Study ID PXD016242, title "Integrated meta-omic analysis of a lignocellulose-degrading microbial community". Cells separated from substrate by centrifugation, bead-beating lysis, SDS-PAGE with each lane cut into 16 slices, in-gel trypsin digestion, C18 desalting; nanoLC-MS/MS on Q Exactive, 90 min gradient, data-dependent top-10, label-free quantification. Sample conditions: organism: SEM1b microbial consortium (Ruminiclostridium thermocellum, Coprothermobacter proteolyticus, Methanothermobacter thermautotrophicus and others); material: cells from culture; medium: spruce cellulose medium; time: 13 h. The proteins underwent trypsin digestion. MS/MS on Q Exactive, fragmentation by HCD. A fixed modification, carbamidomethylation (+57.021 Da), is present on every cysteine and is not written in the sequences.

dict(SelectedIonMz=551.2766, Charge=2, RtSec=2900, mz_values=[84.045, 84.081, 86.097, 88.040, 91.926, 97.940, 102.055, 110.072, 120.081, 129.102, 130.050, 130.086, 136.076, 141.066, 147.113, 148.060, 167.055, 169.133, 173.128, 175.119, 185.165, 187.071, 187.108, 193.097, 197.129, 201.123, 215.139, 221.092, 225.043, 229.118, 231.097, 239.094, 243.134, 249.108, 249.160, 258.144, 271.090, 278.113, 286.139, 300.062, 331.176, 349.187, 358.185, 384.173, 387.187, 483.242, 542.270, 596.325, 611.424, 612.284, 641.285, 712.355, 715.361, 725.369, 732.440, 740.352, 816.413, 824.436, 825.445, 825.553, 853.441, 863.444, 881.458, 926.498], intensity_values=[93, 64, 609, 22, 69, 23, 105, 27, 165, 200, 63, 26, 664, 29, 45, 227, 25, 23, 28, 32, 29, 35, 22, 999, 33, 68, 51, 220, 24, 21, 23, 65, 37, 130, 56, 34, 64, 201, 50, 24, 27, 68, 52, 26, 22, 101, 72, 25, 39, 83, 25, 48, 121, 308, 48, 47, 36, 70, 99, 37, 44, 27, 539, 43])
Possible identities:
#1 GYGVIEVLTE plus a sodium ion in place of a proton (+21.982 Da), site not determined	90%
Observed mass: 1100.539 Da
Fragment ions: 84.045 (imm. E-H2O); 86.097 (imm. L/I); 102.055 (imm. E); 130.050 (y1-H2O); 136.076 (imm. Y); 148.060 (y1); 193.097 (a2); 197.129 (internal LT-H2O); 215.139 (internal LT); 221.092 (b2); 231.097 (y2-H2O); 249.108 (y2); 278.113 (b3); 542.270 (precursor-H2O^2+); 612.284 (y5); 641.285 (b6); 725.369 (y6); 740.352 (b7); 824.436 (y7); 825.445 (a8); 853.441 (b8); 863.444 (y8-H2O); 881.458 (y8)